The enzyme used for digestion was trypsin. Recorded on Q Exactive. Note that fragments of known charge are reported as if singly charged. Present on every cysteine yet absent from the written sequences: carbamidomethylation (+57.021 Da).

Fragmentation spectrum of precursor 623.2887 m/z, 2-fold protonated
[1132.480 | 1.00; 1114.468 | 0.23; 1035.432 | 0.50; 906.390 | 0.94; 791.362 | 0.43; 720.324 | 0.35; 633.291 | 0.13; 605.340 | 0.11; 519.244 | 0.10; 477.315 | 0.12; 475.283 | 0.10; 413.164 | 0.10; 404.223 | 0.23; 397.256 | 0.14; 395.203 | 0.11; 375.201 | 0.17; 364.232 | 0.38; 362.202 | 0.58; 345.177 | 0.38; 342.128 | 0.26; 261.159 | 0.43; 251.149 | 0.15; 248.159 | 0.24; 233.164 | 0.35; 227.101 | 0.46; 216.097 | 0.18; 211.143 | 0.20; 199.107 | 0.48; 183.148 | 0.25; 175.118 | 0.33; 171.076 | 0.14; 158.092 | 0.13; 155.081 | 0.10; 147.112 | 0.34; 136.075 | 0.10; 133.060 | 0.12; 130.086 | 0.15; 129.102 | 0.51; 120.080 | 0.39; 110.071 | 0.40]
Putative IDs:
* LPEDASNDQTR (very high, 99%)
Calculated monoisotopic mass: 1244.5633 Da
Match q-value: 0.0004
Order not shown by the fragments: Q9-T10
Annotated peaks: y1 at 175.118, y3 at 404.223, y4 at 519.244, y5 at 633.291, y6 at 720.324, y7 at 791.362, y8 at 906.390, y9 at 1035.432, y10 at 1132.480, b2 at 211.143, y1-NH3 at 158.092, y10-H2O at 1114.468, a2 at 183.148, internal PE-CO at 199.107, internal PE at 227.101, internal PED at 342.128, internal PEDA at 413.164